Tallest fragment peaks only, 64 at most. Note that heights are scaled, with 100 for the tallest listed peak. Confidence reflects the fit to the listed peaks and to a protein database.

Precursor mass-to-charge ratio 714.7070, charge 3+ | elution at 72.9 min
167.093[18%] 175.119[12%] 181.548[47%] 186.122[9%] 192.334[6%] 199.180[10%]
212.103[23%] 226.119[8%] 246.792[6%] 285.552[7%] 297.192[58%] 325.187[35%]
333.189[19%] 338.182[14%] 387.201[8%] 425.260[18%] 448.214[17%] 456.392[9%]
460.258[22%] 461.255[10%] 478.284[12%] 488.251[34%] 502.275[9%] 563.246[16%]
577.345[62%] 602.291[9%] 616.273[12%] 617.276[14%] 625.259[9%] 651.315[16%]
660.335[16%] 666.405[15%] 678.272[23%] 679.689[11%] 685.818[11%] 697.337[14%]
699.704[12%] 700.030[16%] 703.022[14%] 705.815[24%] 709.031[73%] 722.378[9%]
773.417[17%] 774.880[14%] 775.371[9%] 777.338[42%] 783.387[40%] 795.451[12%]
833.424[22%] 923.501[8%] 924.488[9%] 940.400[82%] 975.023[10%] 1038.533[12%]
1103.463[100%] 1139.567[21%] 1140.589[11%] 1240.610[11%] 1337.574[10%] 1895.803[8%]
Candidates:
#1 H[Carbamidomethyl]GLLVPNNTTDQELQHIR | 0.35
#2 [Carbamidomethyl]-HGLLVPNNTTDQELQHIR | 0.30
These differ only in where the modification sits.
Measured neutral mass: 2141.099 Da
Ions assigned, assuming the first:
m/z 709.031: prec-NH3^3
m/z 577.345: b5
m/z 783.387: y13^2
m/z 325.187: y5-NH3^2
m/z 460.258: b4-H2O
m/z 1139.567: y9
m/z 167.093: a1
m/z 425.260: y3
m/z 666.405: y5
m/z 774.880: y13-NH3^2
m/z 478.284: b4
m/z 175.119: y1
m/z 1038.533: y8
m/z 795.451: y6
m/z 1240.610: y10
m/z 502.275: b9^2
m/z 923.501: y7

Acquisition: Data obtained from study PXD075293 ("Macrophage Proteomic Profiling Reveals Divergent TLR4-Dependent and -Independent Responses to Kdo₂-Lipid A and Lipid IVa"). The biological source of the sample is Mus musculus. Immortalized mouse bone-marrow-derived macrophages were stimulated with hexa-acylated Kdo2-lipid A or tetra-acylated lipid IVa extracellularly, by transfection, or by Pam3CSK4 priming followed by transfection (non-canonical inflammasome stimulation), and profiled by label-free proteomics. These runs are a pilot comparing acyloxyacyl hydrolase (AOAH) knockout and wild-type macrophages under double stimulation with Kdo2-lipid A. The sample: strain: immortalized bone-marrow-derived macrophages (iBMDM); material: cells; genotype: wild type; treatment: Pam3CSK4 priming then transfected Kdo2-lipid A (double stimulation); time: 6 h priming then 24 h transfection. Proteolysis: trypsin. Fragmentation by HCD; spectra measured on LTQ Orbitrap Elite.